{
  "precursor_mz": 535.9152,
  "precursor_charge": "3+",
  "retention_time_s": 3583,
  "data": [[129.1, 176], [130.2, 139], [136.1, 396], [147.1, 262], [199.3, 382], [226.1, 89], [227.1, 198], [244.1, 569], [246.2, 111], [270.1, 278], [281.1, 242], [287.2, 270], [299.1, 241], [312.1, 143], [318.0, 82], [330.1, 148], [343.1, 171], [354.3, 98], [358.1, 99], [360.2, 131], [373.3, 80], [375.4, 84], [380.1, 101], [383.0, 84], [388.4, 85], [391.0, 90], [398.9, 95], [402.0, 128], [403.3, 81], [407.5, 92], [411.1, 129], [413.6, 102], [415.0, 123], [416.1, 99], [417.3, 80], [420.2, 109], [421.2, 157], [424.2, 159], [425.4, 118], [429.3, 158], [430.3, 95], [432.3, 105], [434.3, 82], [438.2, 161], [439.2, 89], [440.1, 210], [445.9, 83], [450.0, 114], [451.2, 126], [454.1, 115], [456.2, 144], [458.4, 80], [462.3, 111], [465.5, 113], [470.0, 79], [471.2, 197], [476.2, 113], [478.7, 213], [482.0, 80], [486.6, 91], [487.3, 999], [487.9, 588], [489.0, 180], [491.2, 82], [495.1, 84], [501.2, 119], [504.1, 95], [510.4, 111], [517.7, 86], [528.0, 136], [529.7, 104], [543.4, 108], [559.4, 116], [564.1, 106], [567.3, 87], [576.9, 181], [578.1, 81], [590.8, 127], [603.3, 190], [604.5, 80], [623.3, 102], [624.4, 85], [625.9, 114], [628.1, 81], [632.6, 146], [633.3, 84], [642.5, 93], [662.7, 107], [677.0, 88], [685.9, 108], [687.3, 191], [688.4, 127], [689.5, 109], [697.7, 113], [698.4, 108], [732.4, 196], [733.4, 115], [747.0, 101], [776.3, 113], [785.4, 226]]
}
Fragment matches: 147.1 -> y(1) +K | 246.2 -> y(2) +V | 360.2 -> y(3) +N | 603.3 -> y(5) +NE | 732.4 -> y(6) +E | 625.9 -> y(10)(2+) | 747.0 -> y(12)(2+) +IE | 227.1 -> b(2) +II | 559.4 -> b(9)(2+) | 129.1 -> y(1)-H2O | 199.3 -> a(2) | 604.5 -> y(5) M+1 | 733.4 -> y(6) M+1
Assignment: IIEHS[Phospho]DVENENVK (confidence 99%)
Theoretical neutral mass: 1604.7083 Da; Explained intensity: 15%; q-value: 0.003; Protein: Ubiquitin carboxyl-terminal hydrolase 1 (UBP1, P25037); Taxon: Saccharomyces cerevisiae; Precursor neutral mass: 1604.724 Da; Residues whose order the peaks leave open: H4-V7

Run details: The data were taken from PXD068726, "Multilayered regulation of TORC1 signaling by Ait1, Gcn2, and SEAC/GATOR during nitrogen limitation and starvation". The sample was sourced from Saccharomyces cerevisiae. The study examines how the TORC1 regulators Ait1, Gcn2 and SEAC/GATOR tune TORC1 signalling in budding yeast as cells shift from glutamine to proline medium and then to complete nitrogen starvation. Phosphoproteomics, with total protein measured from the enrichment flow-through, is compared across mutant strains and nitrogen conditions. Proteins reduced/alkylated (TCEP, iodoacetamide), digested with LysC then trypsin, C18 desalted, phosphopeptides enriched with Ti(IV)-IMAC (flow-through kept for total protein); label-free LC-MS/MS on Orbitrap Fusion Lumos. The digest was prepared with trypsin. Instrument = Orbitrap Fusion Lumos. MS2 resolution: low (0.5 m/z tolerance).